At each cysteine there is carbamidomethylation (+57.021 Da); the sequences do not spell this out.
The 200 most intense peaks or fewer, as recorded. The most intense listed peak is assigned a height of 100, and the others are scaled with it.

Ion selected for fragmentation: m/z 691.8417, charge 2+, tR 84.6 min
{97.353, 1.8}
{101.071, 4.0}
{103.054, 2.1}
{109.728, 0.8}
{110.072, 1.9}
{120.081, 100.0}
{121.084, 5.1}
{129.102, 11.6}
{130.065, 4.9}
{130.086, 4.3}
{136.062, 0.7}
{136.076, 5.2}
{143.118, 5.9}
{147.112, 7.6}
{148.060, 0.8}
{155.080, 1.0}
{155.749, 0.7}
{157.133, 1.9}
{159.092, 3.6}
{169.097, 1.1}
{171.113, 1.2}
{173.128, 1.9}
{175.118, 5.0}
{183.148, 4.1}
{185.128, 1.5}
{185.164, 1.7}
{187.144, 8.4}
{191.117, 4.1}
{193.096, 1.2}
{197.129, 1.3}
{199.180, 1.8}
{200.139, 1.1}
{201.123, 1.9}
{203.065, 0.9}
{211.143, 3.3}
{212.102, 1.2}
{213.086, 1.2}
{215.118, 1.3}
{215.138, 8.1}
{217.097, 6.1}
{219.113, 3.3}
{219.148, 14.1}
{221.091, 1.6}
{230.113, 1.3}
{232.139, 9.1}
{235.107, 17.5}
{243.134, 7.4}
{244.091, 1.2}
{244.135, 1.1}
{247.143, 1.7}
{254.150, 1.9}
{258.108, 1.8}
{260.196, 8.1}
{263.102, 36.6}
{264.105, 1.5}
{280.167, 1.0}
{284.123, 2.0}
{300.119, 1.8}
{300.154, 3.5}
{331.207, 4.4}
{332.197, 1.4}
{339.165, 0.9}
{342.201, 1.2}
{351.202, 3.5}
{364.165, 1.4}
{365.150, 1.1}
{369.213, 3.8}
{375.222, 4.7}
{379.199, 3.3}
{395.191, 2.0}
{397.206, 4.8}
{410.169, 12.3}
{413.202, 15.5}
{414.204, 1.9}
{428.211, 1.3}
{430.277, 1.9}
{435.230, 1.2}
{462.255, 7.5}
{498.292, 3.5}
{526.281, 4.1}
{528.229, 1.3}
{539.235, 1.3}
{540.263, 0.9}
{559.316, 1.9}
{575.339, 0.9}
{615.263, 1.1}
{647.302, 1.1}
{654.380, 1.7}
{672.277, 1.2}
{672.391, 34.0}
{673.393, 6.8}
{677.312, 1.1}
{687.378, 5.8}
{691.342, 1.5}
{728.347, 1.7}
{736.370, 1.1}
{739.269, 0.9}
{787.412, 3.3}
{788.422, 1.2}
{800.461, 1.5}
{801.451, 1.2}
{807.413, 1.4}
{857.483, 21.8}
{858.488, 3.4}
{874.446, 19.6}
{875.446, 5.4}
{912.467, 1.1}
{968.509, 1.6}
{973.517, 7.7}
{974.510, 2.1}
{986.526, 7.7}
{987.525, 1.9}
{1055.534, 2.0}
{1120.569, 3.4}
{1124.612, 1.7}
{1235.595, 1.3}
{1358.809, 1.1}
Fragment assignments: 120.081 = imm F; 121.084 = imm F iso1; 129.102 = y1-H2O; 130.086 = y1-NH3; 147.112 = y1; 173.128 = internal LS-CO; 183.148 = internal PL-CO; 201.123 = internal LS; 203.065 = internal SD; 211.143 = internal PL; 213.086 = internal DP; 219.148 = internal FV-CO; 235.107 = a2; 247.143 = internal FV; 260.196 = y2; 263.102 = b2; 264.105 = b2 iso1; 300.119 = internal SDP; 375.222 = y3; 410.169 = b3; 413.202 = internal SDPL; 414.204 = internal SDPL iso1; 462.255 = y4; 526.281 = internal PLSDL; 575.339 = y5; 654.380 = y6-H2O; 672.391 = y6; 673.393 = y6 iso1; 787.412 = y7; 788.422 = y7 iso1; 874.446 = y8; 875.446 = y8 iso1; 973.517 = y9
Potential peptides:
1. FDFVSDPLSDLK, 99%
Molecular formula: C64H95N13O21 | Theoretical neutral mass: 1381.6765 Da | Share of listed intensity explained: 61% | Bond coverage: 10 of 11 | Precursor neutral mass: 1381.669 Da

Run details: The sample derives from Homo sapiens. Experimental condition: clinical group: rheumatoid arthritis; material: CD8+ T cells; treatment: tocilizumab; time: 4 months; method: LC-MS/MS Q Exactive. The spectra were recorded with HCD fragmentation.